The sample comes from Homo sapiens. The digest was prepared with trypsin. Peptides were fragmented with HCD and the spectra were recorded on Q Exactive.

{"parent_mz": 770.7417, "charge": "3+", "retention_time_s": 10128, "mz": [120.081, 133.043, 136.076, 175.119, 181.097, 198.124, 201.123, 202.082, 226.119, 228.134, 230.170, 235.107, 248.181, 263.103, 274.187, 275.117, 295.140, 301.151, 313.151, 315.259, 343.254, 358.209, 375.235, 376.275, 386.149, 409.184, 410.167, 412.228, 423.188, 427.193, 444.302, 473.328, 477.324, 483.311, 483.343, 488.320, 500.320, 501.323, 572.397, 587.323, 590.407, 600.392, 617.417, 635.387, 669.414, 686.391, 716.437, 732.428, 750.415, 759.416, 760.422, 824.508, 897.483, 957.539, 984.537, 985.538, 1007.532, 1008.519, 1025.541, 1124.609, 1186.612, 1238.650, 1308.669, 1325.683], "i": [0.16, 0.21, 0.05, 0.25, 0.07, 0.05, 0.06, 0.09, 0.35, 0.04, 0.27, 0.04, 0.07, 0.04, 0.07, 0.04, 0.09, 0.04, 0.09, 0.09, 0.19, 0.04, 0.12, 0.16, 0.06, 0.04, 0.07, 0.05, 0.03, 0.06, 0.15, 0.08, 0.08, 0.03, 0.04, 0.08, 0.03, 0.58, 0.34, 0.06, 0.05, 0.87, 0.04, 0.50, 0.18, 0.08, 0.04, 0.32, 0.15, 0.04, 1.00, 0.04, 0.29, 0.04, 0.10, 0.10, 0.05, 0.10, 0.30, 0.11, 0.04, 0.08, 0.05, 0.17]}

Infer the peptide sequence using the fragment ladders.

A neutral mass of 2309.203 Da follows from the precursor at m/z 770.7417 with charge 3+.

With water plus a proton (19.018) as the starting point, the y ladder from the C-terminus reads:
y1 175.119: +156.101 = R
y2 274.187: +99.068 = V
y3 375.235: +101.048 = T
y4 488.320: +113.085 = L/I
y5 635.387: +147.067 = F
y6 750.415: +115.028 = D
y7 897.483: +147.068 = F
y8 1025.541: +128.058 = Q
y9 1124.609: +99.068 = V
y10 1238.650: +114.041 = N
y11 1325.683: +87.033 = S
End of the y ladder to MH+: 984.53 = an open gap

The b series is read from the N-terminus and starts from a proton (1.007):
b1 343.254: +342.247 = L/I with the terminal +229.16
b2 444.302: +101.048 = T
b3 501.323: +57.021 = G
b4 600.392: +99.069 = V
b5 760.422: +160.030 = C(+57.02)
b7 985.538: +225.116 = possibly P + Q (order not shown)
b9 1186.612: +201.074 = possibly N + S (order not shown)

Partial sequence: [TMT6plex]-LTGVC[Carbamidomethyl](225.116 Da)SNVQFDFLTVR. I and L are not distinguished.

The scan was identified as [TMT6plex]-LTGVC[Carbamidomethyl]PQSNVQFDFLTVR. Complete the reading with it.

PQ accounts for the 225.116 gap (calc. 225.111).
Peptide mass: 2309.204 Da (calculated).

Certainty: 99%
Annotated peaks:
120.081	imm(F)
133.043	imm(C(cam))
175.119	y1
198.124	internal-PQ-CO
201.123	internal-TV
202.082	internal-SN
226.119	internal-PQ
228.134	internal-VQ
230.170	tag ion
235.107	internal-FD-CO
263.103	internal-FD
274.187	y2
295.140	internal-PQS-H2O
301.151	internal-SNV
313.151	internal-PQS
315.259	a1
343.254	b1
358.209	y3-NH3
375.235	y3
386.149	internal-C[Carbamidomethyl]PQ
427.193	internal-PQSN
444.302	b2
473.328	a3
483.311	b3-H2O
488.320	y4
501.323	b3
572.397	a4
600.392	b4
635.387	y5
732.428	a5
750.415	y6
760.422	b5
897.483	y7
957.539	a7
985.538	b7
1007.532	y8-H2O
1008.519	y8-NH3
1025.541	y8
1124.609	y9
1186.612	b9
1238.650	y10
1308.669	y11-NH3
1325.683	y11